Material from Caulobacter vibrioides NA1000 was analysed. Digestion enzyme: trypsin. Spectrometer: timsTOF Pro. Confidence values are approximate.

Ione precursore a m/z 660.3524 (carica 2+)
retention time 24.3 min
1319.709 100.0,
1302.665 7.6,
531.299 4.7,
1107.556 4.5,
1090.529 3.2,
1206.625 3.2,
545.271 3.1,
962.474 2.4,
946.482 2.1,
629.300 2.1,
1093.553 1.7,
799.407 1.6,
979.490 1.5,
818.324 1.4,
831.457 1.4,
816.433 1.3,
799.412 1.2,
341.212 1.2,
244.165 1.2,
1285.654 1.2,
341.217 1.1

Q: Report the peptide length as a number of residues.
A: 11 residues in total.

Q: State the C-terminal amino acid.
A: R = arginine.

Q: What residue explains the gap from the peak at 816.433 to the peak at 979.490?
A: The gap amounts to 163.057; the matching residue is tyrosine (Y) at residue mass 163.063.

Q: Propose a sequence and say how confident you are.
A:
- LVQYGLDEARR: 90%

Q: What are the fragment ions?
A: 341.22: b3, 531.30: y4, 545.27: y9-18(2+), 629.30: y5-17, 799.41: y7-17, 816.43: y7, 962.47: y8-17, 979.49: y8, 1090.53: y9-17, 1107.56: y9, 1206.63: y10, 1319.71: prec